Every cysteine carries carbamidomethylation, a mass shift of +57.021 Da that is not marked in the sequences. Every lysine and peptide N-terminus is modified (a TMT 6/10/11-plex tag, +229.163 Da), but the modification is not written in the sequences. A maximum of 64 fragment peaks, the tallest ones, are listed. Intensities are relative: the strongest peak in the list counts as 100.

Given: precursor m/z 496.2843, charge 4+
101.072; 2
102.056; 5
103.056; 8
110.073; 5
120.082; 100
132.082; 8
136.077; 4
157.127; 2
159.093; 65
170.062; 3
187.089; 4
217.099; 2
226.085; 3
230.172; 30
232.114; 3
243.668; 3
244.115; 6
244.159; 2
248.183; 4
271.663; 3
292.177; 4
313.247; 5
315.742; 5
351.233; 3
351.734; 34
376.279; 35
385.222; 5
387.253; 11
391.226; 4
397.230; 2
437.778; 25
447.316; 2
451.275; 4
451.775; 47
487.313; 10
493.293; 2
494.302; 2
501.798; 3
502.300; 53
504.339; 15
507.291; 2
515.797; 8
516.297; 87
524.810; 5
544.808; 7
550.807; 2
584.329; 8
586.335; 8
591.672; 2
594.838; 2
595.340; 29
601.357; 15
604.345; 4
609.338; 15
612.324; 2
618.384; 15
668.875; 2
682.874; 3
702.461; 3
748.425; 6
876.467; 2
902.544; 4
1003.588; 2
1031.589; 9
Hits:
#1 KDAEEWFNQK | confident
Elemental formula: C82[13C]12H143N18[15N]3O25
Theoretical neutral mass: 1981.0878 Da
Precursor error: +10.2 ppm
Explained intensity: 67%
Cleavages seen: 8 of 9
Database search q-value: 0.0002
Residues the ladder does not order: K1-D2
Peaks accounted for:
mz,ion
376.279,y1
504.339,y2
618.384,y3
702.461,b2
351.734,b2 2+
387.253,b3 2+
902.544,b4
451.775,b4 2+
1031.589,b5
516.297,b5 2+
609.338,b6 2+
682.874,b7 2+
487.313,y2-NH3
244.159,y2-NH3 2+
601.357,y3-NH3
748.425,y4-NH3
507.291,b5-H2O 2+
1003.588,a5
101.072,Q immonium
102.056,E immonium
120.082,F immonium
159.093,W immonium
230.172,cleaved tag

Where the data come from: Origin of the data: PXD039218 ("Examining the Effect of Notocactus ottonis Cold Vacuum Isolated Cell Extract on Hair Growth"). The sample: organism: Mus musculus; material: skin; treatment: vehicle (propylene glycol, ethanol, water); time: 1 week; fraction: 4. Proteolytic enzyme: trypsin. The spectra come from Q Exactive, and fragmentation was by HCD.